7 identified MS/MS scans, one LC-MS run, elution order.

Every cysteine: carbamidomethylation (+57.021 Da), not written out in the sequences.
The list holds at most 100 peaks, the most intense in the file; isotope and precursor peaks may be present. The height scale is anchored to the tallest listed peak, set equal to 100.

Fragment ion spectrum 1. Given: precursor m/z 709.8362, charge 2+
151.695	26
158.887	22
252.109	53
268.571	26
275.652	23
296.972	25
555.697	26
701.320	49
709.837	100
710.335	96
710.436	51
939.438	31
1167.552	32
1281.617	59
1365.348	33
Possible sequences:
- HNDLEQVGYTSR (90%)
Molecular formula: C59H91N19O22 | Share of listed intensity explained: 64% | Source protein: Alanine--tRNA ligase (alaS, O67323) | Protein positions: 75-86 | Neutral mass: 1417.658 Da
Fragment ions: 252.109: b2, 701.320: precursor-NH3^2, 709.837: precursor^2, 710.335: precursor^2+i, 939.438: y8, 1167.552: y10, 1281.617: y11

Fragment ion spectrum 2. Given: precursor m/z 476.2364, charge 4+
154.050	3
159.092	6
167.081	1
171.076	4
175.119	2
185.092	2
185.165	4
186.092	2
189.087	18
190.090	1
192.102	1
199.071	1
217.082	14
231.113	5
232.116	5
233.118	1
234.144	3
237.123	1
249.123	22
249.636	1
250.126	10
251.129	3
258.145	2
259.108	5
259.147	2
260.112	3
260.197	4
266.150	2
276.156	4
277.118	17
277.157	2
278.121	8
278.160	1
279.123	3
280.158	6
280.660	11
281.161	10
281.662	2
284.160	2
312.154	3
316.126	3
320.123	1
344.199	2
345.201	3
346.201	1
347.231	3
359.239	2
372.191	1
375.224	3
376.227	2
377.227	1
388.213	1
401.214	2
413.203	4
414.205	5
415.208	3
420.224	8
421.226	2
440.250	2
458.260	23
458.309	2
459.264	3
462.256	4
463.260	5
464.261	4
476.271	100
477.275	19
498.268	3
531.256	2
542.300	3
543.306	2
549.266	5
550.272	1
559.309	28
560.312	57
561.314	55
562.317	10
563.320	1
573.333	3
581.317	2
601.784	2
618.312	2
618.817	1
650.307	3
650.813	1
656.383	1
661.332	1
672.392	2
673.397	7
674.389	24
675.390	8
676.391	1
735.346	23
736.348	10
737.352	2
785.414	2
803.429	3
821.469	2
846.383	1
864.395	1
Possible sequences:
- VLDGFAPHM[Oxidation]KEYPPER (90%)
Molecular formula: C86H128N22O25S | Share of listed intensity explained: 3% | Source protein: Myo-inositol-1-phosphate synthase GAPDH-like domain-containing protein (aq_1763, O67641) | Protein positions: 93-108 | Neutral mass: 1900.916 Da
Fragment ions: 175.119: y1, 185.165: a2, 249.636: y4^2, 401.214: y3, 498.268: y4, 601.784: y9^2, 618.312: y10-CH4SO^2, 618.817: y10-CH4SO^2+i, 650.307: y10^2, 650.813: y10^2+i, 661.332: y5
Probable second peptide in the scan: EFIPSVEK, charge 2, m/z 474.76; its peaks: 276.156: y2, 277.118: b2, 375.224: y3, 462.256: y4, 559.309: y5, 672.392: y6

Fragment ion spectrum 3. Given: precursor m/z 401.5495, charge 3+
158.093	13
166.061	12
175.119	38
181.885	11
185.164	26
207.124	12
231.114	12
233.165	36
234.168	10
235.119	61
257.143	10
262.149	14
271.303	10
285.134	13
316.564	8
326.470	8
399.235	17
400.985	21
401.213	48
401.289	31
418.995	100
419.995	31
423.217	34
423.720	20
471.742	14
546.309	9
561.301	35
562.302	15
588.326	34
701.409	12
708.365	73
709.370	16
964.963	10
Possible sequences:
- FLPHFGLESR (99%)
Molecular formula: C57H83N15O14 | Share of listed intensity explained: 50% | Source protein: Metallo-beta-lactamase domain-containing protein (aq_990, O67114) | Protein positions: 102-111 | Neutral mass: 1201.627 Da
Fragment ions: 158.093: y1-NH3, 175.119: y1, 207.124: int(PH-CO), 233.165: a2, 234.168: a2+i, 235.119: int(PH), 262.149: y2, 285.134: int(HF), 423.217: y7^2, 423.720: y7^2+i, 471.742: y8^2, 561.301: y5, 562.302: y5+i, 708.365: y6, 709.370: y6+i

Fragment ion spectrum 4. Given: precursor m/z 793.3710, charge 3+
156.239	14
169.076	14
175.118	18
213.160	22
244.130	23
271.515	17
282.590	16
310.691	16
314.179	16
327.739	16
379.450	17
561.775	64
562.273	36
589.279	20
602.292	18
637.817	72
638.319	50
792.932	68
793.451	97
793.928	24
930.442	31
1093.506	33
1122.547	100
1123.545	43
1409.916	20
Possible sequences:
- DKISEEDIYYPEEYDSVKR (90%)
Molecular formula: C105H156N24O39 | Share of listed intensity explained: 40% | Source protein: Uncharacterized protein (aq_374, O66697) | Protein positions: 138-156 | Neutral mass: 2377.091 Da
Fragment ions: 175.118: y1, 244.130: b2, 561.775: y9^2, 562.273: y9^2+i, 930.442: b8, 1093.506: b9, 1122.547: y9, 1123.545: y9+i

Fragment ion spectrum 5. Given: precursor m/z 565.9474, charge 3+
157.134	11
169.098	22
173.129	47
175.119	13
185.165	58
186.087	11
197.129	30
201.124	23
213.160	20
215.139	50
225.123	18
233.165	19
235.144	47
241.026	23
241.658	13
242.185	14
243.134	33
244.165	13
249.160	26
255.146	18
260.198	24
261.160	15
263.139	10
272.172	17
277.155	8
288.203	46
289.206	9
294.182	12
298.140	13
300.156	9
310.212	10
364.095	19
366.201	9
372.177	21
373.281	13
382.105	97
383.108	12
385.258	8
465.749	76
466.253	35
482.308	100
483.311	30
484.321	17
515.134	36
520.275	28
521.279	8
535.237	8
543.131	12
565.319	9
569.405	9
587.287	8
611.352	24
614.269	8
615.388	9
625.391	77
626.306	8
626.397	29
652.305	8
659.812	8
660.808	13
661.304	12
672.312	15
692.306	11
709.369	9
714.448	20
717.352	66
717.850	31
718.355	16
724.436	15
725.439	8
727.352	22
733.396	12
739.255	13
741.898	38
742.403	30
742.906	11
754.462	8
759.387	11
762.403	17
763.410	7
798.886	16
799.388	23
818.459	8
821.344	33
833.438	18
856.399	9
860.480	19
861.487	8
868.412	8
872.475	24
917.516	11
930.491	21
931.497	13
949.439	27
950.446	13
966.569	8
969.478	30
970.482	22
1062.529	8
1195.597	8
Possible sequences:
- VYLEEIKELCRED (90%)
Molecular formula: C73H118N18O26S | Share of listed intensity explained: 16% | Source protein: Small ribosomal subunit biogenesis GTPase RsgA (rsgA, O66555) | Protein positions: 290-302 | Neutral mass: 1694.820 Da
Fragment ions: 235.144: a2, 263.139: b2, 587.287: y9-H2O^2, 652.305: y10-NH3^2, 660.808: y10^2, 661.304: y10^2+i, 692.306: y5, 717.352: y11^2, 717.850: y11^2+i, 718.355: y11^2+2i, 798.886: y12^2, 799.388: y12^2+i, 821.344: y6, 949.439: y7, 950.446: y7+i, 1062.529: y8
Probable second peptide in the scan: GQYGHAIIEIEPLPR, charge 3, m/z 564.97; its peaks: 175.119: y1, 186.087: b2, 272.172: y2, 385.258: y3, 482.308: y4, 611.352: y5, 614.269: b6, 724.436: y6, 727.352: b7, 966.569: y8, 969.478: b9

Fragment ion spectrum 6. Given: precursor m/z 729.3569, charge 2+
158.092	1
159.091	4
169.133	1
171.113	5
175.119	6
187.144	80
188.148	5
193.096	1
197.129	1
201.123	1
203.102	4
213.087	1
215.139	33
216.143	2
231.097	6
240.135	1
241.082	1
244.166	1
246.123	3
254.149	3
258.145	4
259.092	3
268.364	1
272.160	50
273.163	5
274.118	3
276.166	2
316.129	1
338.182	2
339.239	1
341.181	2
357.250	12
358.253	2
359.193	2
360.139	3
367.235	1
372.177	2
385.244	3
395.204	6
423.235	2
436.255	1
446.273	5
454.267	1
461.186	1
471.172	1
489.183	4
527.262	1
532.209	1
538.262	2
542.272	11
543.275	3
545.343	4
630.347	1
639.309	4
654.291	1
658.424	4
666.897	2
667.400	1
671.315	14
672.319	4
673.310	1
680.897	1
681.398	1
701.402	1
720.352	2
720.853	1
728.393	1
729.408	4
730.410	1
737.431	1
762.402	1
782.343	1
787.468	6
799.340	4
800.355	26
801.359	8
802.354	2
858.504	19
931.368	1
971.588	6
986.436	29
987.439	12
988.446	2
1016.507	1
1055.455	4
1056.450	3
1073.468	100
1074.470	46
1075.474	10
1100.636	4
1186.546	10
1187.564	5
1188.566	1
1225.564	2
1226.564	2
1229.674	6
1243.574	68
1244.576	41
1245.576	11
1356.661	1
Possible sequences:
- TLGISWEEFGYR (99%)
Molecular formula: C68H96N16O20 | Share of listed intensity explained: 84% | Source protein: tRNA-splicing ligase RtcB (rtcB, O66450) | Protein positions: 312-323 | Neutral mass: 1456.699 Da
Fragment ions: 158.092: y1-NH3, 159.091: imm(W), 171.113: int(LG), 175.119: y1, 187.144: a2, 188.148: a2+i, 197.129: b2-H2O, 201.123: int(IS), 215.139: b2, 216.143: b2+i, 231.097: int(EE-CO), 240.135: int(GIS-H2O), 241.082: int(EE-H2O), 244.166: a3, 246.123: int(SW-CO), 254.149: b3-H2O, 258.145: int(GIS), 259.092: int(EE), 272.160: b3, 273.163: b3+i, 274.118: int(SW), 316.129: int(WE), 338.182: y2, 357.250: a4, 358.253: a4+i, 367.235: b4-H2O, 385.244: b4, 395.204: y3, 454.267: b5-H2O, 542.272: y4, 543.275: y4+i, 654.291: y5-NH3, 671.315: y5, 672.319: y5+i, 720.352: precursor-H2O^2, 720.853: precursor-H2O^2+i, 782.343: y6-H2O, 800.355: y6, 801.359: y6+i, 986.436: y7, 987.439: y7+i, 988.446: y7+2i, 1055.455: y8-H2O, 1056.450: y8-H2O+i, 1073.468: y8, 1074.470: y8+i, 1075.474: y8+2i, 1186.546: y9, 1225.564: y10-H2O, 1226.564: y10-H2O+i, 1243.574: y10, 1244.576: y10+i, 1245.576: y10+2i, 1356.661: y11

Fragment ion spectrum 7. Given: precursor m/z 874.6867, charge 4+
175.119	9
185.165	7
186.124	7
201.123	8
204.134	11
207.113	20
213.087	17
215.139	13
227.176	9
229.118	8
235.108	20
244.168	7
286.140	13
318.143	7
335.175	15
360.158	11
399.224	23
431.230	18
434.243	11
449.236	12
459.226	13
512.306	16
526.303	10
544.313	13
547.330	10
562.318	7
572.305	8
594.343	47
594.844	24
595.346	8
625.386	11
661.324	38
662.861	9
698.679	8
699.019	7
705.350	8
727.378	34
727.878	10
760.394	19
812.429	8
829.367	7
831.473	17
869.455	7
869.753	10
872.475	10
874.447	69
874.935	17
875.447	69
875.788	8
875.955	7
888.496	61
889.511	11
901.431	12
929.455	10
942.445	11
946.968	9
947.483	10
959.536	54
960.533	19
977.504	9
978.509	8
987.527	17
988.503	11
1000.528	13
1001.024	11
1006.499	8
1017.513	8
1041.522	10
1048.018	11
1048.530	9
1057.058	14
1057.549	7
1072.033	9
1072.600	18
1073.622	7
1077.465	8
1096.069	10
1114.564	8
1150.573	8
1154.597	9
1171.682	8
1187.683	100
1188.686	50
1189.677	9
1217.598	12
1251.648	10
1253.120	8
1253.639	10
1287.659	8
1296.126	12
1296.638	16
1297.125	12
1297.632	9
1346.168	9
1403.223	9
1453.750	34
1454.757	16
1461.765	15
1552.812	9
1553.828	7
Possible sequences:
- FSPDFVLVSAGYDLHRDDPLTYLNVSNEGVR (90%)
Molecular formula: C157H235N41O50 | Share of listed intensity explained: 12% | Source protein: Acetoin utilization protein (acuC2, O67877) | Protein positions: 237-267 | Neutral mass: 3494.718 Da
Fragment ions: 175.119: y1, 207.113: a2, 235.108: b2, 661.324: y6, 760.394: y7, 987.527: y9, 1150.573: y10, 1251.648: y11, 1296.126: y23^2, 1296.638: y23^2+i, 1461.765: y13

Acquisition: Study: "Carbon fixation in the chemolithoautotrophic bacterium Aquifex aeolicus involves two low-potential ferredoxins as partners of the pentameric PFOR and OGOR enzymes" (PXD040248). Source species: Aquifex aeolicus. The sample: strain: VF5; material: cells; medium: SME mineral medium with H2/CO2 and thiosulfate; time: late exponential phase; extract: soluble fraction. Proteins were proteolysed with trypsin. The mass spectrometer used was Q Exactive, with HCD as the fragmentation method.